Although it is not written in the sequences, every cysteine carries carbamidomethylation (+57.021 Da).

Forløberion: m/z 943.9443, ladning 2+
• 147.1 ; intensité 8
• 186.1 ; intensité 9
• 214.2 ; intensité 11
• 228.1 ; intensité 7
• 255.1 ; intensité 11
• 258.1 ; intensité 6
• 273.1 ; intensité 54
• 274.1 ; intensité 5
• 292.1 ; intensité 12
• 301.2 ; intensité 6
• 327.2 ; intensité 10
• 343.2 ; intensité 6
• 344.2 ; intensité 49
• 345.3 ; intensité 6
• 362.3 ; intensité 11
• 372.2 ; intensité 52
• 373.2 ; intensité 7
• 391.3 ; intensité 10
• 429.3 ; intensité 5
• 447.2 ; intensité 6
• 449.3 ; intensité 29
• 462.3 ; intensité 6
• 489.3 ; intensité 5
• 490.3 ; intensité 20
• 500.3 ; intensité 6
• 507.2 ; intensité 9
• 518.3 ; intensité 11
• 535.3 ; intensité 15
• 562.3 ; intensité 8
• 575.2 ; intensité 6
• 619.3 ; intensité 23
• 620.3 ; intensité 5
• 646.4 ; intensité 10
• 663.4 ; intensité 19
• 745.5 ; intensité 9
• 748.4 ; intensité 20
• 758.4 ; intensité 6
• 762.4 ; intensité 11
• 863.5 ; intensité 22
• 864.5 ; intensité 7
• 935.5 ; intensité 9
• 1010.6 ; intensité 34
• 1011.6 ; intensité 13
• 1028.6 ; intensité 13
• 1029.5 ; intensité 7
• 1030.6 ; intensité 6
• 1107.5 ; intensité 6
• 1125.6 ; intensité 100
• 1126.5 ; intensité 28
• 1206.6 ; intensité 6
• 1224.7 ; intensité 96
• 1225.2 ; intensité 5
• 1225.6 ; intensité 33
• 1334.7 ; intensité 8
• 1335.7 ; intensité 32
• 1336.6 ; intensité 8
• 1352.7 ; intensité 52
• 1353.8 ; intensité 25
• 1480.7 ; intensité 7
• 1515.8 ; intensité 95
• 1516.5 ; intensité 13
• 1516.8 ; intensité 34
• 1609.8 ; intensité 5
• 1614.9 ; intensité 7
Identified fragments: y_1 at 147.1, y_3 at 362.3, y_4 at 449.3, y_5 at 562.3, y_6 at 619.3, y_7 at 748.4, y_8 at 863.5, y_9 at 1010.6, y_10 at 1125.6, y_11 at 1224.7, y_12 at 1352.7, y_13 at 1515.8, y_13++ at 758.4, y_14 at 1614.9, b_3 at 273.1, b_4 at 372.2, b_5 at 535.3, b_6 at 663.4, b_7 at 762.4, y_2-NH3 at 258.1, y_10-H2O at 1107.5, y_11-H2O at 1206.6, y_12-H2O at 1334.7, y_12-NH3 at 1335.7, b_3-H2O at 255.1, b_5-NH3 at 518.3, b_6-NH3 at 646.4, b_7-NH3 at 745.5, a_5 at 507.2, a_4 or y_3-H2O at 344.2, b_4 isotope at 373.2, y_6 isotope at 620.3, y_8 isotope at 864.5, y_9 isotope at 1011.6, y_10 isotope at 1126.5, y_12-NH3 isotope at 1336.6, y_12 isotope at 1353.8
Top candidate: ASNVYQVDFDEGLSSQK
Match confidence: very strong
Mods: none | Molecular formula: C81H123N21O31 | Precursor mass error: +2.5 ppm | Cleavages seen: 13 of 16 | From protein: Glucose sorbosone dehydrogenase (Nmar_1561, A9A5X9) | Location: 302-318 | Protein's organism: Nitrosopumilus maritimus | Residues the ladder does not order: A1-N3, S15-Q16

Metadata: Source organism: Nitrosopumilus maritimus SCM1. Sample conditions: strain: SCM1; material: whole cells; medium: trace metal clean medium with 1 mM ammonia. Digestion: trypsin. Instrument of acquisition: Orbitrap Fusion. Fragment masses are of low resolution, good to about 0.5 m/z.